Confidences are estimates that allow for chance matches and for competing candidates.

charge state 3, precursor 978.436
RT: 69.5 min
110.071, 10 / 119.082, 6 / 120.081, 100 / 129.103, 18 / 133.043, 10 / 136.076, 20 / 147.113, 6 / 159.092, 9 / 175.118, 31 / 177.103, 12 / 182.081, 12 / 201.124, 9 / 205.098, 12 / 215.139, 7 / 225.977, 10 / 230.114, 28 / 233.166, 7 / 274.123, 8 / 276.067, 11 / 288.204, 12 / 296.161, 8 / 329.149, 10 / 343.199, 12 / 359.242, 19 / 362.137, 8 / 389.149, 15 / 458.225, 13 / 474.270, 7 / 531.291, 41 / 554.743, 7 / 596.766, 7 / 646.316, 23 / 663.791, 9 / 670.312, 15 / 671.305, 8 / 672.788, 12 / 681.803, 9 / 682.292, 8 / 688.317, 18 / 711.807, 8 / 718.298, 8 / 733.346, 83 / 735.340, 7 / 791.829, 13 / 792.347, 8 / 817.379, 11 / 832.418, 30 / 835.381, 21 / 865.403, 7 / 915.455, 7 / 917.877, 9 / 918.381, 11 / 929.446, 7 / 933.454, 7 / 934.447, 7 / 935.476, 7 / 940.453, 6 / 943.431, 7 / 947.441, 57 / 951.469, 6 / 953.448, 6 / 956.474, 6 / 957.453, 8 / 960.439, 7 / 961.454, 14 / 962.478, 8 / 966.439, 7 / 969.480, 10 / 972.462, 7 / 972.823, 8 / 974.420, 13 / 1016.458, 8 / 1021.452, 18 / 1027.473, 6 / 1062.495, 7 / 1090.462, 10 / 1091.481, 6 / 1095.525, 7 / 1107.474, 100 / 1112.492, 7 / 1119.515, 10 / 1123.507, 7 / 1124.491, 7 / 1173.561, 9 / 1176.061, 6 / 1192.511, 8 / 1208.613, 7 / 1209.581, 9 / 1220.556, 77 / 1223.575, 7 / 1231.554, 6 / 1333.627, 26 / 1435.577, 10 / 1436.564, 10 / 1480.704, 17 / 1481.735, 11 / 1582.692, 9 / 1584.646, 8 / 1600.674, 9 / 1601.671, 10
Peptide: TQLDTEFGEGNC[Carbamidomethyl]TFILC[Carbamidomethyl]DVSDGDALR
Estimated confidence: 99%
Modified residues: carbamidomethylation on C12 and carbamidomethylation on C17 | Observed mass: 2932.286 Da | Order not shown by the fragments: T1-Q2, T5-E6, G8-E9, G10-N11, C12-T13
Assigned peaks:
ion	m/z
imm. F	120.081
imm. C(cam)	133.043
y1	175.118
FG-CO internal	177.103
FG internal	205.098
b2	230.114
LC[Carbamidomethyl] internal	274.123
C[Carbamidomethyl]D internal	276.067
y2	288.204
b3	343.199
y3	359.242
LC[Carbamidomethyl]D internal	389.149
b4	458.225
y4	474.270
y5	531.291
y6	646.316
b6-H2O	670.312
b6	688.317
y7	733.346
b7-H2O	817.379
y8	832.418
b7	835.381
y9-H2O	929.446
y9	947.441
b9	1021.452
y10-NH3	1090.462
y10	1107.474
y20^2	1123.507
b11	1192.511
y11	1220.556
y12	1333.627
b13-H2O	1435.577
b13-NH3	1436.564
y13	1480.704
b14	1600.674
b14 M+1	1601.671

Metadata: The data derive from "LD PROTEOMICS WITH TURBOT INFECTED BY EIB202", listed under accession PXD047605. The specimen is from Scophthalmus maximus. Sample details: material: liver lipid droplets; time: 48 hours post-injection; treatment: PBS injection (control). The digesting enzyme was trypsin. Instrument: Q Exactive HF, HCD.